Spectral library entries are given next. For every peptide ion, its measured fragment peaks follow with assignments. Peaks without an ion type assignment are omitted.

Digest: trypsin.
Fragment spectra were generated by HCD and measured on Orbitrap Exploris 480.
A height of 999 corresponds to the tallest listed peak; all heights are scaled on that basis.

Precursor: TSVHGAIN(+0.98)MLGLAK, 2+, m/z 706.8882
104.053,150 Imm-M
110.072,638 Imm-H
129.103,462 y1-18
130.087,196 y1-17
147.113,426 y1
171.114,146 int(LG)
218.151,256 y2
388.257,185 y4
397.224,180 a4
425.218,224 b4
563.311,999 y11^2
612.846,167 y12^2
697.879,162 prec-18^2
781.385,154 b8
860.495,157 y8
988.555,809 y10
1082.534,396 b11
Confidence: firm

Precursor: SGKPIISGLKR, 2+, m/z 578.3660
175.120,79 y1
183.150,61 int(PI-28)
186.125,153 int(GK)
211.145,47 int(PI)
255.147,26 b3-18
273.157,78 b3
324.230,14 int(PII)
370.211,27 b4
442.293,170 y8^2
473.325,32 y4
483.297,38 b5
506.341,56 y9^2
560.356,130 y5
569.859,28 prec-17^2
596.382,21 b6
673.441,150 y6
786.524,72 y7
866.556,31 y8-17
883.577,999 y8
Confidence: firm

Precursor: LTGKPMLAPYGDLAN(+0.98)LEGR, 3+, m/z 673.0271
136.077,138 Imm-Y
187.146,161 a2
215.141,124 b2
232.143,153 y2
233.129,382 int(PY-28)
261.126,163 int(PY)
342.188,189 int(PML)
413.224,213 int(PMLA)
433.174,308 int(PYGD)
474.270,333 y4
589.296,421 y5
603.296,586 y11^2
660.335,902 y6
741.441,243 b7
773.425,290 y7
812.476,805 b8
888.454,200 y8
945.470,999 y9
1108.535,395 y10
1205.588,413 y11
1244.635,138 b12
Confidence: firm